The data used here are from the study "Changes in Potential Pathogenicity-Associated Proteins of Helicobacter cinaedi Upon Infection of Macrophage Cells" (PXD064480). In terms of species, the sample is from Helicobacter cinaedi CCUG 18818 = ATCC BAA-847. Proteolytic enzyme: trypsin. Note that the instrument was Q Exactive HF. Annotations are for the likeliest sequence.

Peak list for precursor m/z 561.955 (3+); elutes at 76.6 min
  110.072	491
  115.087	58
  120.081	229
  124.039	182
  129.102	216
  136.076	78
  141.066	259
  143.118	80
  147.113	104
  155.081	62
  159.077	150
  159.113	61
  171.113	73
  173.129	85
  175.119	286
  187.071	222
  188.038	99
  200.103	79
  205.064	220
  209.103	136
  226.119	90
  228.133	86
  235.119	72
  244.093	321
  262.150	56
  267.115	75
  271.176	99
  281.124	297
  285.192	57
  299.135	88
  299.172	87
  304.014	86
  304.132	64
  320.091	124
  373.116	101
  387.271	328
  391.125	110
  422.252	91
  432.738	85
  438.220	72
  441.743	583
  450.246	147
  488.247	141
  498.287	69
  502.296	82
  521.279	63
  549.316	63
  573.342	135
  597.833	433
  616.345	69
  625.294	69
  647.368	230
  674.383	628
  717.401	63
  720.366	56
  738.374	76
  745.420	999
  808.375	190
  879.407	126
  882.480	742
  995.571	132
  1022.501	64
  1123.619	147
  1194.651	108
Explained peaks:
ion	m/z
imm(H)	110.07
internal VA-CO	143.12
a(2)	159.08
internal VA	171.11
y(1)	175.12
b(2)	187.07
internal AGA	200.10
internal GM[Oxidation]	205.06
internal HA	209.10
internal VAG	228.13
b(3)	244.09
y(2)-NH3	271.18
internal VAGA	299.17
internal GM[Oxidation]V	304.13
internal DGM[Oxidation]	320.09
b(4)-H2O	373.12
y(3)	387.27
b(4)	391.13
y(8)-H2O^2	432.74
y(8)^2	441.74
y(9)^2	498.29
y(4)	502.30
y(12)^2	597.83
b(8)-CH4SO	625.29
y(13)^2	647.37
y(6)	674.38
b(9)-CH4SO	738.37
y(7)	745.42
y(8)	882.48
y(9)	995.57
y(11)	1123.62
y(12)	1194.65
Best match: ADGM[Oxidation]VAGAIHATADVLR - 99%
Mods: oxidation on M4; Chemical formula: C70H118N22O24S; Explained intensity: 68%; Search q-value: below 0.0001; Order taken from the database: A1-D2, G7-A8, T12-A13, V15-L16